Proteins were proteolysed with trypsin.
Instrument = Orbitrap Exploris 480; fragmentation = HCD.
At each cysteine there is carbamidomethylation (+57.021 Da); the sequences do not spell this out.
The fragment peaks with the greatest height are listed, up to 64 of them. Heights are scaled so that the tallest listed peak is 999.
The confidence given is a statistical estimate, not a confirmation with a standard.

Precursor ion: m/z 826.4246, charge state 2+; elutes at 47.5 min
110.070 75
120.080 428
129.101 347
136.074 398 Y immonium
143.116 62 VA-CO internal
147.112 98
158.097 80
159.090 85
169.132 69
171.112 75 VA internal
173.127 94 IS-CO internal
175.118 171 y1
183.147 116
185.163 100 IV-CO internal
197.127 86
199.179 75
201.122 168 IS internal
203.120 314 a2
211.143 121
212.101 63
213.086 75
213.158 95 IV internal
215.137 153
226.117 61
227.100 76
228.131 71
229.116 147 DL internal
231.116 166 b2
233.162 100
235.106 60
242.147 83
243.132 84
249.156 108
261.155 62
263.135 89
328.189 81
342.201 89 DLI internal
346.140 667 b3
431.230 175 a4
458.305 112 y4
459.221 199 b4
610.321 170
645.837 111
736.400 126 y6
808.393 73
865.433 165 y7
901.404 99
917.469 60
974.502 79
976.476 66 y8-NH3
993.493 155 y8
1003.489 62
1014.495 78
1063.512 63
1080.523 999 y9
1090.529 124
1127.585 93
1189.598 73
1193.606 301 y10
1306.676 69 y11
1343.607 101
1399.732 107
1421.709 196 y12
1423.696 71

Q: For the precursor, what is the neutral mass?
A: 1650.835 Da, i.e. (m/z − 1.00728) × 2.

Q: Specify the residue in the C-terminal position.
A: Arginine [R].

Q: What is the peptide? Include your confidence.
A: MVDLISQEYDIVAR
Reliability: 0.99
Alternatives: none close

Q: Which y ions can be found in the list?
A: y1, y4, y6, y7, y8, y9, y10, y11 and y12.

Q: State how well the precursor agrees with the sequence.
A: Computed m/z 826.4216, giving +3.6 ppm error.

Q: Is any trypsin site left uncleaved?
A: Zero missed sites.